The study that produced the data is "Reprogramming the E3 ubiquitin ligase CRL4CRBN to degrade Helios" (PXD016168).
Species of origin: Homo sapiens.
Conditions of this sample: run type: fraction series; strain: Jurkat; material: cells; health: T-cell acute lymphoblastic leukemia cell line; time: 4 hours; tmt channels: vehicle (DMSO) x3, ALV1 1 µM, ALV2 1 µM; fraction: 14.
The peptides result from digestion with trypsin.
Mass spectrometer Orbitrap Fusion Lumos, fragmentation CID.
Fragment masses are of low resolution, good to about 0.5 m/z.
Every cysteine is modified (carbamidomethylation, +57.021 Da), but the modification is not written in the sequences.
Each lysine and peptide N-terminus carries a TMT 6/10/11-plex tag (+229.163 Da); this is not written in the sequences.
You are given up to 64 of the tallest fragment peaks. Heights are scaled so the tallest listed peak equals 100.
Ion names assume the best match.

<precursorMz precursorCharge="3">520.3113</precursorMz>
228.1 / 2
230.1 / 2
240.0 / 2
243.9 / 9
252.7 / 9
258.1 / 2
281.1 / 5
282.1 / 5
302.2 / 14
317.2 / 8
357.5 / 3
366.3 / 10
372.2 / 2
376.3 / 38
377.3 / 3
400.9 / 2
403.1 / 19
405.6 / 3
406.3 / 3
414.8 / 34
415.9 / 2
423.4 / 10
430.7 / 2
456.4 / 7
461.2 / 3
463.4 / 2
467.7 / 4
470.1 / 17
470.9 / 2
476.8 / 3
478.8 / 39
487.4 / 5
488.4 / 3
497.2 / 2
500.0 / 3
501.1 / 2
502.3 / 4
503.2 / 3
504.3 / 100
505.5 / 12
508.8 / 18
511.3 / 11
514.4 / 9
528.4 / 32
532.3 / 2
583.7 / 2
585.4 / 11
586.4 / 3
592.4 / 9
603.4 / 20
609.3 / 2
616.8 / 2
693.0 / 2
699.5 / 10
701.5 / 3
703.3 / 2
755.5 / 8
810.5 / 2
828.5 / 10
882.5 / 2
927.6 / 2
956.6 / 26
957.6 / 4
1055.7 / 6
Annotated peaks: 252.7 [y2^2], 302.2 [y3^2], 366.3 [y4^2], 376.3 [y1], 377.3 [y1 13C], 414.8 [b5^2], 430.7 [y5^2], 456.4 [b2], 470.1 [b6-H2O^2], 478.8 [b6^2], 487.4 [y2-NH3], 504.3 [y2], 505.5 [y2 13C], 514.4 [prec-H2O^3], 528.4 [b7^2], 585.4 [b3], 586.4 [b3 13C], 592.4 [b8^2], 603.4 [y3], 699.5 [b4], 828.5 [b5], 956.6 [b6], 957.6 [b6 13C], 1055.7 [b7]
Best candidate: LLENEQVQK
How sure: almost certain
Modifications: only the fixed ones
Elemental formula: C63[13C]8H121N15[15N]2O21
Precursor mass error: -0.7 ppm
Matched intensity: 72%
Cleavages seen: 7 of 8
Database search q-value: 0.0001
Protein match: GRIP and coiled-coil domain-containing protein 2 (GCC2, Q8IWJ2)
Organism: Homo sapiens
Measured neutral mass: 1557.912 Da